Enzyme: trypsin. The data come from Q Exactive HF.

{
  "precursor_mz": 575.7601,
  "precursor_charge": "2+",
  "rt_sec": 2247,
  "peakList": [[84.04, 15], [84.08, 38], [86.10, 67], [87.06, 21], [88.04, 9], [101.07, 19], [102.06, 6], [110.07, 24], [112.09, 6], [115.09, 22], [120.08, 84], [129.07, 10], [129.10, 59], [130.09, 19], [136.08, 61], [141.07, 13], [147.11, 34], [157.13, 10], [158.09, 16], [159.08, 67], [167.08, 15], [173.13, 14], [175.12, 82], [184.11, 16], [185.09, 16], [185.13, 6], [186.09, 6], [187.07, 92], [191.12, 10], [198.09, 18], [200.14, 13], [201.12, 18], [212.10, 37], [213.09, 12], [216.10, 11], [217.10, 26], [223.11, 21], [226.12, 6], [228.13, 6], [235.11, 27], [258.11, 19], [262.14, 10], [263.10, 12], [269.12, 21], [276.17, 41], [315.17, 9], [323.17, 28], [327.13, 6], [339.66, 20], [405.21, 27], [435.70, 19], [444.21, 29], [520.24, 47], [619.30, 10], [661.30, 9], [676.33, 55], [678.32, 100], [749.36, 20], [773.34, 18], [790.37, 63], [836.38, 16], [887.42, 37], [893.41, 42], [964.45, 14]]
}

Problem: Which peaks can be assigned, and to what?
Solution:
678.32 → y6
187.07 → b2
120.08 → immonium F
175.12 → y1
159.08 → a2
893.41 → y9
339.66 → y6²⁺
749.36 → y7
258.11 → b3
198.09 → int AGS-H2O
836.38 → y8
158.09 → y1-NH3
964.45 → y10
216.10 → int AGS
661.30 → y6-NH3
88.04 → a1
112.09 → immonium R-NH3

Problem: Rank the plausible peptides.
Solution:
#1 DAAGSAPSFGDR (very high)

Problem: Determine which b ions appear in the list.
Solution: b2 and b3.

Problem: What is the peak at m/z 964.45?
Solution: The ion at m/z 964.45 is y10, corresponding to the last 10 residues (AGSAPSFGDR), charge 1+.

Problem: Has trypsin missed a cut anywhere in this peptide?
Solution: No.

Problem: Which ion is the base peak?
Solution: The signal at m/z 678.32 is annotated y6: the last 6 residues (PSFGDR), charge 1+.